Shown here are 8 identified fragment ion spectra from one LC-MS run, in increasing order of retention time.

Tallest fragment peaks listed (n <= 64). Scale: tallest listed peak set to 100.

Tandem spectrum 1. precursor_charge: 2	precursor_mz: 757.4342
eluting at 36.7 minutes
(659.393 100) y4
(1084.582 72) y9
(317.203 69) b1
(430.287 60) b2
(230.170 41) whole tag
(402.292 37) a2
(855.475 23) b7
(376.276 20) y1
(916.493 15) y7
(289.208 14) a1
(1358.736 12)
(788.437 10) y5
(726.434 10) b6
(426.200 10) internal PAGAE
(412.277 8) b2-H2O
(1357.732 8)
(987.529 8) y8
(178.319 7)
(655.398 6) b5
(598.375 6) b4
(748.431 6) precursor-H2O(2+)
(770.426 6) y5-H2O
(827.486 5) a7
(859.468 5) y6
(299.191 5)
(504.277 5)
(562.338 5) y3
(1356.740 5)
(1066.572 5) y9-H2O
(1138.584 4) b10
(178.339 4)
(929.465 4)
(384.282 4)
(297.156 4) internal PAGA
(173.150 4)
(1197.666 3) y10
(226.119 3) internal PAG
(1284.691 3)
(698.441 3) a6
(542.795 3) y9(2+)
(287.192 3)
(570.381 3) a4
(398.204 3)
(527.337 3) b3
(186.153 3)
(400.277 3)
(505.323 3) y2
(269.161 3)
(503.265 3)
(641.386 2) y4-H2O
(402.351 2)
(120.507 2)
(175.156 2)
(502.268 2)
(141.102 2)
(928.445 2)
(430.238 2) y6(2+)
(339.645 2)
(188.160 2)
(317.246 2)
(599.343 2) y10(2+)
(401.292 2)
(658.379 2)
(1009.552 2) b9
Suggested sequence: [+229.1629]-SIPAGAEPGEK[+229.1629] 99%
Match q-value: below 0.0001

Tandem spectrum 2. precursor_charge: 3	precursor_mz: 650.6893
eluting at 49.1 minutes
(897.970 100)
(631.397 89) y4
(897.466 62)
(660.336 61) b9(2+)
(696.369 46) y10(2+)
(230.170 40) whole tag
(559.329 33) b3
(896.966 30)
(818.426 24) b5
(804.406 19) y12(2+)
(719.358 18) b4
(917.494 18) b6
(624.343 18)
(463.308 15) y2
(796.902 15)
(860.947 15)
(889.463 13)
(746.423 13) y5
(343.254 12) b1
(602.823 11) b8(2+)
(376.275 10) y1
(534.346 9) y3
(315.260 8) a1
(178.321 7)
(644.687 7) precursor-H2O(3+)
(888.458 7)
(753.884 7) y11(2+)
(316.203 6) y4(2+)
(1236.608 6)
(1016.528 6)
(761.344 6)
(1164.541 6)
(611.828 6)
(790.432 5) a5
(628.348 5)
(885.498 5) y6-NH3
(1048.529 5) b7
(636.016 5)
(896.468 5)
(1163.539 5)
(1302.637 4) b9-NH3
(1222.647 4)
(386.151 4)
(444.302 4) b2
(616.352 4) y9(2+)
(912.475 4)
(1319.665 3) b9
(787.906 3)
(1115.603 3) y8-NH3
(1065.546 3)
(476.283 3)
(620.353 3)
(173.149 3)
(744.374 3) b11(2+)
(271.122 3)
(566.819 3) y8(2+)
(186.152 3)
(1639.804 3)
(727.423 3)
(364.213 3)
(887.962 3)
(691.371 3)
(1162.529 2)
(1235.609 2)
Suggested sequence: [+229.1629]-LTDC[+57.0215]VVMRDPASK[+229.1629] 99%
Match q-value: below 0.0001

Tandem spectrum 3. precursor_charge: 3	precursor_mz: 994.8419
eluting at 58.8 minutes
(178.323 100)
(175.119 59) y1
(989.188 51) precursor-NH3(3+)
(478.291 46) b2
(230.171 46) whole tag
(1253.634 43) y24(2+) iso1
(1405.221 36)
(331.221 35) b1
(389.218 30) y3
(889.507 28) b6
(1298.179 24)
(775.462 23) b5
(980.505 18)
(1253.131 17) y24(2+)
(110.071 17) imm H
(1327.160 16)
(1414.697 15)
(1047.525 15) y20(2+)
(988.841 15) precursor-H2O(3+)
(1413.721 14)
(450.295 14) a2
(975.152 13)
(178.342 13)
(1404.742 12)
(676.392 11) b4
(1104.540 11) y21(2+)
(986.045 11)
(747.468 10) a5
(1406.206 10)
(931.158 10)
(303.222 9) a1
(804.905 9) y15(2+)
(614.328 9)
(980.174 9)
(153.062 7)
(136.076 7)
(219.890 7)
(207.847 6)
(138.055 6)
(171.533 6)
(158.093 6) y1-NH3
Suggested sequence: [+229.1629]-TFPTVNPTTGEVIGHVAEGDRADVDR 90%
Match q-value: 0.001

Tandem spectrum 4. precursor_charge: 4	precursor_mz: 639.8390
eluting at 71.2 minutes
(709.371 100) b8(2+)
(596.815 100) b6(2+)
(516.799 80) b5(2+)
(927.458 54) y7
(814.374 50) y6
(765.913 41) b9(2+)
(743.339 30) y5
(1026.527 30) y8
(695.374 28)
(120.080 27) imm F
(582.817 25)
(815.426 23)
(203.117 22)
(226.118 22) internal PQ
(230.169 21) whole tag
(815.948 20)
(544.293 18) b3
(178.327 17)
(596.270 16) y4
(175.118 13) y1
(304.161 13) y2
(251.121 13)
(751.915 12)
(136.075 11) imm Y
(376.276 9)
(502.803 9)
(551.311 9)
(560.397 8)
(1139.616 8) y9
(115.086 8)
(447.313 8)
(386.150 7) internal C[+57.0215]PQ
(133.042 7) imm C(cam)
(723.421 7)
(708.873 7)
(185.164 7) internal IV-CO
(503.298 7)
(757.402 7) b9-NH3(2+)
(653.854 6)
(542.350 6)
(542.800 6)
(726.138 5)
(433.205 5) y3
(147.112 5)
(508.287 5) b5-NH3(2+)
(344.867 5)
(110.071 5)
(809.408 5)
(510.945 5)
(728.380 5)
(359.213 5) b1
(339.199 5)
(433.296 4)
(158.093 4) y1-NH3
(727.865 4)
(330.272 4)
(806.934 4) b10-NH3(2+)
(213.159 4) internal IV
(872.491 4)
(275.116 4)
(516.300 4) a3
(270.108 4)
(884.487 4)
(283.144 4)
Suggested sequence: [+229.1629]-EANMK[+229.1629]C[+57.0215]PQIVIAFYEER 99%
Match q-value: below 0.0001

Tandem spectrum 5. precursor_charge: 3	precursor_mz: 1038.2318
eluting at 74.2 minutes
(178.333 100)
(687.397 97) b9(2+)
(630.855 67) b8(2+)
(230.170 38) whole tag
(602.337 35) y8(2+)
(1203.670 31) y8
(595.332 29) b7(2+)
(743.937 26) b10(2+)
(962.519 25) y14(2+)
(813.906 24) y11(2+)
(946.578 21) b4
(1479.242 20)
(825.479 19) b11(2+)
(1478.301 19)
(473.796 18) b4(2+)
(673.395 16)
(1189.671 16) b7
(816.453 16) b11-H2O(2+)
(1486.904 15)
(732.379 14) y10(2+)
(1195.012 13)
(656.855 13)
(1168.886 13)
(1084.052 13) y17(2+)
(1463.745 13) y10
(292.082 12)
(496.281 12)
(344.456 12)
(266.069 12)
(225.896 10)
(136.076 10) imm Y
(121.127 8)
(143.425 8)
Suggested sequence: [+229.1629]-K[+229.1629]MIDAGDALIYMEPEK[+229.1629]QVMSR 90%
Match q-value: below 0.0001

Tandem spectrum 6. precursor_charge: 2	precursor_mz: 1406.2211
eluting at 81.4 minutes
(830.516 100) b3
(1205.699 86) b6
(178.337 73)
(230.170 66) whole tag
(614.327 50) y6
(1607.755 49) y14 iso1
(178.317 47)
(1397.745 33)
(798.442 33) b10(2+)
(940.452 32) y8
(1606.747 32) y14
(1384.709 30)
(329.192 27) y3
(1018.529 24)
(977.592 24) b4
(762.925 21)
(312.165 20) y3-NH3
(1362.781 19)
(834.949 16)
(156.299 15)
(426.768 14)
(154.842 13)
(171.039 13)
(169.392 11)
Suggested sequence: [+229.1629]-QK[+229.1629]DFLDGVYAFEYYPSTPGR 90%
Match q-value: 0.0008

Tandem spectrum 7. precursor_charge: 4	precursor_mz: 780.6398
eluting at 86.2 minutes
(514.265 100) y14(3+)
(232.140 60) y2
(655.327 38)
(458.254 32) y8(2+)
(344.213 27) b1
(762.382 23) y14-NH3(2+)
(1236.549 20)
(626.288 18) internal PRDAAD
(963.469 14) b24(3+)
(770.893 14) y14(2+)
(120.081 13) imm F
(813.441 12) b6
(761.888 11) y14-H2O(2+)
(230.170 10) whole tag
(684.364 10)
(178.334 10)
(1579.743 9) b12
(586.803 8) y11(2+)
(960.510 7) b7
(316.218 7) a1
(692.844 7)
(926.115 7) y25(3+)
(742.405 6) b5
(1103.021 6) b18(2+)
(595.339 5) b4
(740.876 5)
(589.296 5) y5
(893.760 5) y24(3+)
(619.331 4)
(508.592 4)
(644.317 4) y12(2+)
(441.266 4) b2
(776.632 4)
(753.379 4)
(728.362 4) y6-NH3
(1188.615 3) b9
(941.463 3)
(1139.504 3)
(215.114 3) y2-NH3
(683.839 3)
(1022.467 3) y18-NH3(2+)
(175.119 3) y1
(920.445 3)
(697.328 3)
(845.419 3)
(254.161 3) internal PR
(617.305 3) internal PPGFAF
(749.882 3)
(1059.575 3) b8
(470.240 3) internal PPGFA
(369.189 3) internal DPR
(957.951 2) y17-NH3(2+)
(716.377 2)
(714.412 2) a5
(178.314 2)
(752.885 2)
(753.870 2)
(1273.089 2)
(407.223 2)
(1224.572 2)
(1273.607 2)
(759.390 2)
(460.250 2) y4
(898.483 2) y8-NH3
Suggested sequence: [+229.1629]-NPPGFAFVEFEDPRDAADAVRELDGR 99%
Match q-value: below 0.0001

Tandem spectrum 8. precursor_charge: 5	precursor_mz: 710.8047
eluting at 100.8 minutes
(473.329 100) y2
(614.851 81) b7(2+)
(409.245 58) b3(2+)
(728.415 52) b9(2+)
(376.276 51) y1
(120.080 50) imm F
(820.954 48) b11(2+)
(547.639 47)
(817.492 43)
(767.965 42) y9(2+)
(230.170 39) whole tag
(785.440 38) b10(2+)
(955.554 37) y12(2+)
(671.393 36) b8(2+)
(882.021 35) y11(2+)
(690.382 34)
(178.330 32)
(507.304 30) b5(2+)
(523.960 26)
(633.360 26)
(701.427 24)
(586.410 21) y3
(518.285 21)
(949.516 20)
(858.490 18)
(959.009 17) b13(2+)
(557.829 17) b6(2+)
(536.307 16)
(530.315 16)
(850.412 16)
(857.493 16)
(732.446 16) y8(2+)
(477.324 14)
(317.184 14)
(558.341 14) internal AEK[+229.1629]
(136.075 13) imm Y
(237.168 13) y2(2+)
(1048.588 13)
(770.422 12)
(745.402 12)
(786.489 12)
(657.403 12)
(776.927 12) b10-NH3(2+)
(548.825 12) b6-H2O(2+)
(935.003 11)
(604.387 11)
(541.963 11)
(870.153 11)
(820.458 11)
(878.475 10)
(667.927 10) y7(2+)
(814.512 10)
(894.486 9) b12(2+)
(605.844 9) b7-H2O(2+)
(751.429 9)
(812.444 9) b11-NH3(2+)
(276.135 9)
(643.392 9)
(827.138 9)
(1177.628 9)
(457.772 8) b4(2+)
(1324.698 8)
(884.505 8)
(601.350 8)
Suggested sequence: [+229.1629]-K[+229.1629]DDPVTNLNNAFEVAEK[+229.1629]YLDIPK[+229.1629] 99%
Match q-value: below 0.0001

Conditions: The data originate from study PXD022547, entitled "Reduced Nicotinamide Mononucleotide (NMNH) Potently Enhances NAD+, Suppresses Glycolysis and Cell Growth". The sample was sourced from Homo sapiens. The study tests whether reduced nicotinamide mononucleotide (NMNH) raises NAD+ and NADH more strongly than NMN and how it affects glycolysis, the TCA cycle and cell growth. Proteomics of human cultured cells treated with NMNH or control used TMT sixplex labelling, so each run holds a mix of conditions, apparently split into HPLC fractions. Experimental condition: material: cultured cells. The digest was prepared with trypsin. Precursors were fragmented using HCD; instrument: Orbitrap Fusion Lumos.